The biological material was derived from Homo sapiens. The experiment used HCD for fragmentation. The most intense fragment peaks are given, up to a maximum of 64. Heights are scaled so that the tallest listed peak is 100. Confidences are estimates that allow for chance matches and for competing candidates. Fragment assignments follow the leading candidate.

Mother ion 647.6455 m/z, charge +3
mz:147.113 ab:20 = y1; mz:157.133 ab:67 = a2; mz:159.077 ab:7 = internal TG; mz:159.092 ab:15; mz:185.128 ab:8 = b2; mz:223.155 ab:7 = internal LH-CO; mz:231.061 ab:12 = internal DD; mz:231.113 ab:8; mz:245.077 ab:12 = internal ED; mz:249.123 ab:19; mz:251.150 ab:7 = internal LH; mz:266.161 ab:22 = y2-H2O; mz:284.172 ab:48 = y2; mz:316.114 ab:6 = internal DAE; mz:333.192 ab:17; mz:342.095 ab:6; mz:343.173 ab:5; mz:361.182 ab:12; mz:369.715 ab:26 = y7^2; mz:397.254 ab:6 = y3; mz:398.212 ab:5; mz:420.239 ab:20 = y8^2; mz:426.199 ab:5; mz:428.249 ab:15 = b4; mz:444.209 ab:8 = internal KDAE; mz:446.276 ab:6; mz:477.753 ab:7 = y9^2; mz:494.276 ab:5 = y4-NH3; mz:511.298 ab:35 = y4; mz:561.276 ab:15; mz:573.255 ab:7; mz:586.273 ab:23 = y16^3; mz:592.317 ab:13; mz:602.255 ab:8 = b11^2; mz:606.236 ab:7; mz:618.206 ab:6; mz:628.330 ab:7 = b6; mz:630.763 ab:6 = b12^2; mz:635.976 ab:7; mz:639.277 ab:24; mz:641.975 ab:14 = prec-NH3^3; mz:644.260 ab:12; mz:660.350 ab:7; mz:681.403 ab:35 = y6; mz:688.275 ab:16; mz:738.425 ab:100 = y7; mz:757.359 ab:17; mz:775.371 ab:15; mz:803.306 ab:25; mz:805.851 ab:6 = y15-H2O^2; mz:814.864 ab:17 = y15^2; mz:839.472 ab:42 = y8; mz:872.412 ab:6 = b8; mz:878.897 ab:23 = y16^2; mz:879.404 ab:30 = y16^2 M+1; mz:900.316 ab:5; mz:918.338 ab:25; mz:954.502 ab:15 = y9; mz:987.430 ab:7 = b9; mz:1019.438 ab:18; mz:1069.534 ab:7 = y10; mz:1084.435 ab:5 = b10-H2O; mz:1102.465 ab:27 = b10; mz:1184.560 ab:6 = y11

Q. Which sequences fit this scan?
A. AIKDAEEDDDTGGINLHK
Assignment confidence: 99%